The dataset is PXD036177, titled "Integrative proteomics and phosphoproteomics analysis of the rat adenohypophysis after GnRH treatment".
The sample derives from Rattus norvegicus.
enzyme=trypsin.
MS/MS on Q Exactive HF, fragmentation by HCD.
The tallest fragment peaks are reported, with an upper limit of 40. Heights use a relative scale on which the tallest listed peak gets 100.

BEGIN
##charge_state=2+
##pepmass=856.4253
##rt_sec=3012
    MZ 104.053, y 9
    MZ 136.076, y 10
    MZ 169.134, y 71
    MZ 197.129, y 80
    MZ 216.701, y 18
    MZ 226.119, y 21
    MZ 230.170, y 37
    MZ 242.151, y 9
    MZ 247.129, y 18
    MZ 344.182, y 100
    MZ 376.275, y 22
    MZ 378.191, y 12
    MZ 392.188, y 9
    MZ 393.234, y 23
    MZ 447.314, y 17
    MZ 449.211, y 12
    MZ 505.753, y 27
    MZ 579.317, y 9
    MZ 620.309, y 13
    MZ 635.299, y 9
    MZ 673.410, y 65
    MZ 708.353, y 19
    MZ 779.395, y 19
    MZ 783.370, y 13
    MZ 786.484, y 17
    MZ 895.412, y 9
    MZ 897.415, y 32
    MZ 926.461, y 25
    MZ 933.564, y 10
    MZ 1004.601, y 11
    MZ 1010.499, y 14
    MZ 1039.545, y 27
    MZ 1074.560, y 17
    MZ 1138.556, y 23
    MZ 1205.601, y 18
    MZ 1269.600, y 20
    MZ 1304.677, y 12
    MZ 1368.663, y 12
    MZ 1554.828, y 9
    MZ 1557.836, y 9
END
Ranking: {"[TMT6plex]-GM[Oxidation]WYNLQMVPVE": "75%", "[TMT6plex]-GMW[Oxidation]YNLQMVPVE": "20%"}
Same sequence; the site is what is uncertain.
From protein: Lysosomal alpha-glucosidase (Gaa, Q6P7A9); Position in protein: 770-781; Observed mass: 1710.836 Da
Fragment assignments for the leading candidate:
104.053: imm(M)
136.076: imm(Y)
230.170: cleaved tag
247.129: y2
344.182: y3
620.309: b3
783.370: b4
897.415: b5
1010.499: b6
1074.560: b7-64
1138.556: b7
1205.601: b8-64
1269.600: b8
1368.663: b9